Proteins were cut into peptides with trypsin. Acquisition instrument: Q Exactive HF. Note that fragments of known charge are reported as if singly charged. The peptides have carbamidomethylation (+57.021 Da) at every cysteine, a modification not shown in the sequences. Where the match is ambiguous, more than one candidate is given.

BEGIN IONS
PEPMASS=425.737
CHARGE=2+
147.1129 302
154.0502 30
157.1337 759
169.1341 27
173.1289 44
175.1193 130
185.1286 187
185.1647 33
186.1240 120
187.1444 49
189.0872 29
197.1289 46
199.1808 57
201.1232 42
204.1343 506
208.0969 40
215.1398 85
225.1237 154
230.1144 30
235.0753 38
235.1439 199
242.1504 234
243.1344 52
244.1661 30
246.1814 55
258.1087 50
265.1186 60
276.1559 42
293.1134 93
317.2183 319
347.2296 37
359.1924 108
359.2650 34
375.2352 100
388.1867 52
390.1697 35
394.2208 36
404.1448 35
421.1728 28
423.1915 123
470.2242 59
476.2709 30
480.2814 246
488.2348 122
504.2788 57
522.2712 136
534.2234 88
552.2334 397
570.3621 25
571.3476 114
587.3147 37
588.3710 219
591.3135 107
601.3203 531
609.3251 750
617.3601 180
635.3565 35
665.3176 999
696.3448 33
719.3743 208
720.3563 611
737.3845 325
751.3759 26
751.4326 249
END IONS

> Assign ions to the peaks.
y1 at 147.11; y2 at 204.13; y3 at 317.22; y4 at 480.28; y5 at 609.33; y6 at 737.38; b2 at 242.15; y2-H2O at 186.12; y5-H2O at 591.31; y6-H2O at 719.37; y6-NH3 at 720.36; b2-NH3 at 225.12; QEY internal at 421.17

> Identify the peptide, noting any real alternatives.
LQEYLGK
Confidence in the match: high, 99%

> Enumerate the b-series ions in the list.
b2.

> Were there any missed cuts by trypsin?
None.

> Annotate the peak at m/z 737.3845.
Assignment for m/z 737.3845: y6, i.e. the last 6 residues (QEYLGK), charge 1+.